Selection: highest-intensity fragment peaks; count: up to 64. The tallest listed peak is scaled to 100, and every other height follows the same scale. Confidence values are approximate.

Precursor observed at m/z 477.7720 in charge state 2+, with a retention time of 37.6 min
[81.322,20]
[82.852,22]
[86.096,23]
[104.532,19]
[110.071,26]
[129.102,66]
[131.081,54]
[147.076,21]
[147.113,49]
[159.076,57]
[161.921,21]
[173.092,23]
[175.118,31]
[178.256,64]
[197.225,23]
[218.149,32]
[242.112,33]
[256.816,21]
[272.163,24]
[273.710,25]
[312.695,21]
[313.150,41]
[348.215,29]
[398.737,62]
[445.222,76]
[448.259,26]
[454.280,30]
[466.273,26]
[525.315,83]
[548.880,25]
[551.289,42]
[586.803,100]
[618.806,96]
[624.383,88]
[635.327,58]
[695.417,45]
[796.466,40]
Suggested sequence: SATAVAHVKA, 0.99
Mods: none | Backbone bonds with an ion: 6 of 9 | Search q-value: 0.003 | Measured neutral mass: 953.529 Da | Stretches of unproven order: S1-A2, H7-V8, K9-A10
Assigned peaks:
[81.322,20] (unknown)
[82.852,22] (unknown)
[86.096,23] (unknown)
[104.532,19] (unknown)
[110.071,26] (immonium H)
[129.102,66] (unknown)
[131.081,54] (a2)
[147.076,21] (unknown)
[147.113,49] (unknown)
[159.076,57] (b2)
[161.921,21] (unknown)
[173.092,23] (internal AT)
[175.118,31] (unknown)
[178.256,64] (unknown)
[197.225,23] (unknown)
[218.149,32] (y2)
[242.112,33] (b3-H2O)
[256.816,21] (unknown)
[272.163,24] (internal TAV)
[273.710,25] (unknown)
[312.695,21] (y6++)
[313.150,41] (b4-H2O)
[348.215,29] (y7++)
[398.737,62] (y8++)
[445.222,76] (unknown)
[448.259,26] (unknown)
[454.280,30] (y4)
[466.273,26] (unknown)
[525.315,83] (y5)
[548.880,25] (unknown)
[551.289,42] (unknown)
[586.803,100] (unknown)
[618.806,96] (unknown)
[624.383,88] (y6)
[635.327,58] (unknown)
[695.417,45] (y7)
[796.466,40] (y8)

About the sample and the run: Sample details: organism: Saccharomyces cerevisiae. Proteins were digested with trypsin. Fragmentation mode: HCD.